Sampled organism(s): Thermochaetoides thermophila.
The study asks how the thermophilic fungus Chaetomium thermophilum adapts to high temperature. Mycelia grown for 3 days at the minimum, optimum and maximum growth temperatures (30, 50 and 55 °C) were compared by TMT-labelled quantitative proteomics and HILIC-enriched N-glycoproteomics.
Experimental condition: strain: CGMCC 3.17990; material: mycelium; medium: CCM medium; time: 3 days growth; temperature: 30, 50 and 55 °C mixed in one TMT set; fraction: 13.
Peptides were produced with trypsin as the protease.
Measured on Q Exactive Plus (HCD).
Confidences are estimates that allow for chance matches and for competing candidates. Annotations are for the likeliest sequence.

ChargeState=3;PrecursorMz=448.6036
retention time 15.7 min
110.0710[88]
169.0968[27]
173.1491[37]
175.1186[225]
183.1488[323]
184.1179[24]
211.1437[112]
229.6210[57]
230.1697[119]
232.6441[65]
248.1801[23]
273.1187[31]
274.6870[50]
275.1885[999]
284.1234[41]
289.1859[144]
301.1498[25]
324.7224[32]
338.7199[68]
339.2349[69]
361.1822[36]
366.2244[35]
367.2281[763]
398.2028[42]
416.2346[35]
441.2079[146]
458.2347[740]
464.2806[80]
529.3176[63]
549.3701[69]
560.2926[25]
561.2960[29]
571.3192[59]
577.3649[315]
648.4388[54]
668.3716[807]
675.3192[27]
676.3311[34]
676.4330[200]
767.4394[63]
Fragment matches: H immonium 110.0710; int. PA 169.0968; y1 175.1186; int. PL-CO 183.1488; b1(2+) 184.1179; int. PL 211.1437; y4(2+) 229.6210; tag ion 230.1697; b2(2+) 232.6441; y2-NH3 273.1187; int. PAD 284.1234; b3(2+) 289.1859; b4(2+) 338.7199; a1 339.2349; y3 361.1822; b1 367.2281; y4-NH3 441.2079; y4 458.2347; b2 464.2806; a3 549.3701; y5 571.3192; b3 577.3649; a4 648.4388; y6 668.3716; b4 676.4330; y7 767.4394
Likeliest peptide: [TMT6plex]-HPLVPIPADR, 0.99
Elemental formula: C59[13C]4H103N16[15N]O15
Calculated monoisotopic mass: 1342.7924 Da
Mass error: -2.6 ppm
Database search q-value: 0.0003
Measured neutral mass: 1342.789 Da